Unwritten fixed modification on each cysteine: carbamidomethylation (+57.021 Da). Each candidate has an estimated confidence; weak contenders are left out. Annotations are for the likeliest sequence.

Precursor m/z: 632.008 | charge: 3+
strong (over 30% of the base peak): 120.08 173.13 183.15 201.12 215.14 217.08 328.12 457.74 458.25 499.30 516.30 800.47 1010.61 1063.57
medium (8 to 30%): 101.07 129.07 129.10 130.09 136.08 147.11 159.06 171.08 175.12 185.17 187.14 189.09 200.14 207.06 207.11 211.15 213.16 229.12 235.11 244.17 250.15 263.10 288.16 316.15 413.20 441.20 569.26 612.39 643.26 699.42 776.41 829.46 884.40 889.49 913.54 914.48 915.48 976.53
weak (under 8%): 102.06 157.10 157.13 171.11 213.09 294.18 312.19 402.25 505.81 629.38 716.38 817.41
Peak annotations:
101.07 imm Q
175.12 y_1+
189.09 a_2+
217.08 b_2+
250.15 y_5++
288.16 a_3+
294.18 internal PIT-H2O
312.19 internal PIT
316.15 b_3+
328.12 internal PDD
402.25 y_4+
413.20 b_4+
441.20 internal PDDI
499.30 y_5+
505.81 y_10++
569.26 internal PDDIQ
612.39 y_6+
643.26 b_6+
699.42 y_7+
800.47 y_8+
884.40 b_8+
1010.61 y_10+
Proposed peptide: TDVPDDIQPITSLPGVAR
Estimated probability: 99%
Mods: none | Chemical formula: C82H136N22O29 | Share of listed intensity explained: 37% | Protein: Delta-aminolevulinic acid dehydratase (ALAD, P13716) | Species: Homo sapiens | Order not shown by the fragments: T1-D2, I7-Q8, P9-I10, G15-A17

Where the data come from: The origin of the sample is Homo sapiens. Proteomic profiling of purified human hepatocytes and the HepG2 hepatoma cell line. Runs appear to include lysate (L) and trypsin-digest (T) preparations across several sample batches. Fragmentation mode: HCD.